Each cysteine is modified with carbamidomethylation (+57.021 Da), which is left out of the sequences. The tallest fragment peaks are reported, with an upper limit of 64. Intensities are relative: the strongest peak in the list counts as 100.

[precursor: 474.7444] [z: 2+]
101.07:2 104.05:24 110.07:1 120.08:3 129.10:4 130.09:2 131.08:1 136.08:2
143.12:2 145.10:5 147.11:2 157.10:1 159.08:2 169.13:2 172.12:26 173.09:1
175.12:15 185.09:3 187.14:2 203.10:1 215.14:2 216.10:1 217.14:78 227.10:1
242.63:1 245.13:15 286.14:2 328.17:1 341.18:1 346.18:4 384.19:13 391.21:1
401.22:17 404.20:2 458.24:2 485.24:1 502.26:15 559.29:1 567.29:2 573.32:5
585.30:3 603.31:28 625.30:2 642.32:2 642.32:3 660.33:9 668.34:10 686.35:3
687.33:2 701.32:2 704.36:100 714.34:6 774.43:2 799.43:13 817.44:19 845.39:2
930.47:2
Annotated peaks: 104.05 = M immonium | 175.12 = y1 | 185.09 = int. TT-H2O | 187.14 = int. LT-CO | 203.10 = int. TT | 215.14 = int. LT | 217.14 = a2 | 227.10 = int. PE | 242.63 = y4-H2O++ | 245.13 = b2 | 328.17 = b3-H2O | 346.18 = b3 | 384.19 = y3-NH3 | 401.22 = y3 | 485.24 = y4-NH3 | 502.26 = y4 | 585.30 = y5-H2O | 603.31 = y5 | 686.35 = y6-H2O | 687.33 = y6-NH3 | 704.36 = y6 | 799.43 = y7-H2O | 817.44 = y7
Best candidate: MLTTTPER
P(correct): 99%
Modifications: none | Precursor mass error: -0.4 ppm | Matched intensity: 76% | Backbone bonds with an ion: 6 of 7 | Source protein: MSP domain-containing protein (Tb11.01.4810, Q382L3) | Position in protein: 43-50 | Protein's organism: Trypanosoma brucei | Observed mass: 947.474 Da | Residues whose order the peaks leave open: P6-E7

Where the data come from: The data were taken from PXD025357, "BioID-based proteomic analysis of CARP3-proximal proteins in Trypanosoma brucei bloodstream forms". Derived from Trypanosoma brucei. Sample conditions: material: cells; time: bloodstream form. Protease used: trypsin. Source instrument: Q Exactive. Charge deconvolution was applied to those fragments whose charge was readable.